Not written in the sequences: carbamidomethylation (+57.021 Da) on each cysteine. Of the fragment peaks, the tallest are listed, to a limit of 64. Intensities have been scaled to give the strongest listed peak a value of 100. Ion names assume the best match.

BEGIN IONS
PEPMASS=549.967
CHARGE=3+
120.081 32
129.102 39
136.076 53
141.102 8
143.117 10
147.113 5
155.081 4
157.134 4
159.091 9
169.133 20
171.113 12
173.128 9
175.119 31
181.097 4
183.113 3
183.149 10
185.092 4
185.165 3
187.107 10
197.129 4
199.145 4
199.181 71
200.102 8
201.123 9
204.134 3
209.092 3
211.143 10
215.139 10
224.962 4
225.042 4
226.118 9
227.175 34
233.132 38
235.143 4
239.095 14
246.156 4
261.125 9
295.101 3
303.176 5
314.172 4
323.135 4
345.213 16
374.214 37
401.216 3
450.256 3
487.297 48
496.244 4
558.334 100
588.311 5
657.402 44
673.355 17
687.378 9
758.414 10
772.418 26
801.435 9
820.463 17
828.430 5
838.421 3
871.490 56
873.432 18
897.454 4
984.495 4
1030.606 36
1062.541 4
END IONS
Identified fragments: 175.12 (y_1) | 303.18 (y_2) | 374.21 (y_3) | 487.30 (y_4) | 558.33 (y_5) | 657.40 (y_6) | 820.46 (y_7) | 1030.61 (y_9) | 261.13 (b_2) | 828.43 (b_7) | 496.24 (b_8 2+) | 673.36 (b_12 2+) | 197.13 (b_2-CH4SO) | 233.13 (a_2) | 143.12 (int(VA-CO)) | 171.11 (int(VA)) | 183.15 (int(PL-CO)) | 200.10 (int(AQ)) | 211.14 (int(PL)) | 136.08 (Y immonium)
Top hit: M[Oxidation]IDNKPLYVALAQR (almost certain)
Modified residues: oxidation on M1 | Formula: C73H122N20O21S | Theoretical neutral mass: 1646.8814 Da | Share of listed intensity explained: 49% | Backbone bonds with an ion: 9 of 13 | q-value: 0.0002 | Neutral mass: 1646.879 Da | Order not shown by the fragments: M1-I2, D3-K5, P6-L7

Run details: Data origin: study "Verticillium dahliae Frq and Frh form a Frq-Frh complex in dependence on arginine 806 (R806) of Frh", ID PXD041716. Sample organism: Verticillium dahliae JR2. The sample: strain: JR2; material: mycelium; medium: simulated xylem medium; time: 2 days; extract: GFP pull-down eluate. Digestion was done with trypsin. Spectra from Q Exactive HF. Where isotope peaks gave a fragment's charge, it was converted to its singly charged m/z.